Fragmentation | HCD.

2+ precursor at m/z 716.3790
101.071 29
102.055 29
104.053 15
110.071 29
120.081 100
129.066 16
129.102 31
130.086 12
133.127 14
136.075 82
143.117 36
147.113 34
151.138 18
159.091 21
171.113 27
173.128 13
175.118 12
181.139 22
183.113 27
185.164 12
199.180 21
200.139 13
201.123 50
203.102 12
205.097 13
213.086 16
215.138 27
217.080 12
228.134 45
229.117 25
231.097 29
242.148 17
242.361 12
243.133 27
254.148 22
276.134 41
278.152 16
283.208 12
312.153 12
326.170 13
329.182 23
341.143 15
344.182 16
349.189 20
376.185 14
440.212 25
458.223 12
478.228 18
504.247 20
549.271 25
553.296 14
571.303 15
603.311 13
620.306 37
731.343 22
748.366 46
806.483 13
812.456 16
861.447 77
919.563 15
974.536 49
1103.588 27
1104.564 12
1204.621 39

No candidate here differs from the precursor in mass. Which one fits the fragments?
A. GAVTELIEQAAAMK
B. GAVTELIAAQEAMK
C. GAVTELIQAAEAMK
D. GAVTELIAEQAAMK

Option C.

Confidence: secure, 99%
Peak annotations:
147.113 y1 +K
278.152 y2 +M
349.189 y3 +A
478.228 y4 +E
549.271 y5 +A
620.306 y6 +A
748.366 y7 +Q
861.447 y8 +I
974.536 y9 +L
1103.588 y10 +E
1204.621 y11 +T
129.066 b2 +GA
228.134 b3 +V
329.182 b4 +T
458.223 b5 +E
571.303 b6 +L
812.456 b8 +IQ
129.102 y1-H2O
130.086 y1-NH3
731.343 y7-NH3
440.212 b5-H2O
553.296 b6-H2O
101.071 a2
200.139 a3
143.117 int AV-CO
171.113 int AV
173.128 int VT-CO
183.113 int VT-H2O
201.123 int VT
203.102 int TE-CO
213.086 int TE-H2O
215.138 int EL-CO
231.097 int TE
242.148 int IQ
243.133 int EL
326.170 int TEL-H2O
344.182 int TEL
102.055 imm(E)
104.053 imm(M)